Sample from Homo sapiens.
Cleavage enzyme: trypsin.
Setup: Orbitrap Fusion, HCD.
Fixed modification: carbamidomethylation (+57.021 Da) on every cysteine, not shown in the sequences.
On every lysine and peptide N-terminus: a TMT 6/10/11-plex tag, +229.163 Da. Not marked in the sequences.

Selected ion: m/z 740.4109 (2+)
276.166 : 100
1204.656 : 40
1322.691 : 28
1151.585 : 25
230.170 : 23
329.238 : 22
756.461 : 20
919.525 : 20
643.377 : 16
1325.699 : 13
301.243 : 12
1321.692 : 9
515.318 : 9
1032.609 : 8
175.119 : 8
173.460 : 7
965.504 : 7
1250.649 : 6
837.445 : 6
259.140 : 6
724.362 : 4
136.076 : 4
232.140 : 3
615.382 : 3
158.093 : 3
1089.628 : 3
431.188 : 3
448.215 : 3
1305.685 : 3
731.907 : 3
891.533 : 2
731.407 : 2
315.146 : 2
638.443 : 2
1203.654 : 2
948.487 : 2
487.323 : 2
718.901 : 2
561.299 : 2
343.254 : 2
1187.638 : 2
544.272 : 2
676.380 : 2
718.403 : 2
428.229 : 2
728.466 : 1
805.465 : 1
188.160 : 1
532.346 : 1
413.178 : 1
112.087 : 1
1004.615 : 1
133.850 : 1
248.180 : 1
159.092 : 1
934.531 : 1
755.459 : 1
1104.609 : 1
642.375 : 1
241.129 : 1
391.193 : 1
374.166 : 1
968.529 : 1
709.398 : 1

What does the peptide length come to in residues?
The peptide has 10 residues.

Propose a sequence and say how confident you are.
VWQLYIGDTR (99%)

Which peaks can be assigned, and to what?
imm(R-NH3) 112.087
imm(Y) 136.076
y1-NH3 158.093
imm(W) 159.092
y1 175.119
tag ion 230.170
y2-NH3 259.140
y2 276.166
a1 301.243
int(WQ) 315.146
b1 329.238
y3-NH3 374.166
y3 391.193
int(WQL) 428.229
y4-NH3 431.188
y4 448.215
a2 487.323
b2 515.318
y5-NH3 544.272
y5 561.299
a3 615.382
b3 643.377
y6 724.362
a4 728.466
parent-H2O++ 731.407
parent-H2O++ M+1 731.907
b4 756.461
y7 837.445
a5 891.533
b5 919.525
y8 965.504
a6 1004.615
b6 1032.609
b7 1089.628
y9 1151.585
b8-NH3 1187.638
b8 1204.656

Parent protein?
Glycine N-methyltransferase (GNMT, Q14749), residues 30 to 39.